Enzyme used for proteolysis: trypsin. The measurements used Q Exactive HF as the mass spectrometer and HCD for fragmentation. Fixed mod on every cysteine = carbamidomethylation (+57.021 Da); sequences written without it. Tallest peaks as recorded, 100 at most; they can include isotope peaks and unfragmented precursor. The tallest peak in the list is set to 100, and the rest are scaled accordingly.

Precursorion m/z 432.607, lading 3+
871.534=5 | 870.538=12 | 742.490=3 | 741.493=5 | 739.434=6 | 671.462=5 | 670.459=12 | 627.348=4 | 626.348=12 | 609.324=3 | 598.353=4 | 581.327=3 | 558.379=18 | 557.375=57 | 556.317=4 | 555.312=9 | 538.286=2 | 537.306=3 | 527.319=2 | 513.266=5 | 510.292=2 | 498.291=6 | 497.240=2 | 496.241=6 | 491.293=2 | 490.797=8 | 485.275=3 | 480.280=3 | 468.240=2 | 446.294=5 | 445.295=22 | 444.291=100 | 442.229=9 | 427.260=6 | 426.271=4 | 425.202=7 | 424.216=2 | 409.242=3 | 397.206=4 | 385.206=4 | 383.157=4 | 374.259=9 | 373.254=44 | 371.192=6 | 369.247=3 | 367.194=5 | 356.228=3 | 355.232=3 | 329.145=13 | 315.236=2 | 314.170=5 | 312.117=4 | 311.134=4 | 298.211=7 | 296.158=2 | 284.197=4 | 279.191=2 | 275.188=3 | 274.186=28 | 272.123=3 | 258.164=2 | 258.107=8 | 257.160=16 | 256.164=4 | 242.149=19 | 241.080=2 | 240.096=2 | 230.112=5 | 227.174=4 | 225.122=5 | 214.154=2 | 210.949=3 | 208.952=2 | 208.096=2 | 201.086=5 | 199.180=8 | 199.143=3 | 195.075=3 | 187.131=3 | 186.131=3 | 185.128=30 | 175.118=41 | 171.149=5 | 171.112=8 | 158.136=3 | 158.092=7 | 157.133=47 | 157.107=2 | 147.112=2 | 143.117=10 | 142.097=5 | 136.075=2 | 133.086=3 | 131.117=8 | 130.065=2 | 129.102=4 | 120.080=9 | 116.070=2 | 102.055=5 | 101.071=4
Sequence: ALLQEALLAVVR, firm
Elemental formula: C59H106N16O16 | Theoretical neutral mass: 1294.7973 Da | Explained intensity: 84% | Bond coverage: 10 of 11 | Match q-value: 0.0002
Explained peaks:
y4 444.291
y5 557.375
a2 157.133
y3 373.254
y1 175.118
b2 185.128
y2 274.186
y4 iso1 445.295
LQ internal 242.149
y5 iso1 558.379
y2-NH3 257.160
QEA internal 329.145
y8 870.538
b6 626.348
y6 670.459
AV-CO internal 143.117
b5 555.312
y3 iso1 374.259
LQEA internal 442.229
AV internal 171.112
LL-CO internal 199.180
QE internal 258.107
y9-H2O²⁺ 490.797
y1-NH3 158.092
b3 298.211
b7 739.434
y4-NH3 427.260
LQE internal 371.192
QE-CO internal 230.112
EA internal 201.086
y8 iso1 871.534
EAL internal 314.170
E immonium 102.055
y4 iso2 446.294
y6 iso1 671.462
VV-CO internal 171.149
y7 741.493
LAV internal 284.197
b5 iso1 556.317
QEA-H2O internal 311.134
Q immonium 101.071
LL internal 227.174
b6 iso1 627.348
a6 598.353
b4 426.271
a2 iso1 158.136
b6-NH3 609.324
ALLA internal 369.247
y3-NH3 356.228
b5-H2O 537.306
LLQ internal 355.232
b2 iso1 186.131
y3²⁺ 187.131
VV internal 199.143
b4-NH3 409.242
y2 iso1 275.188
LQ-CO internal 214.154
QE-H2O internal 240.096
y5²⁺ 279.191
y2-NH3 iso1 258.164
EAL-H2O internal 296.158
b5-NH3 538.286
y9-H2O²⁺ iso1 491.293
a5 527.319
y1-H2O 157.107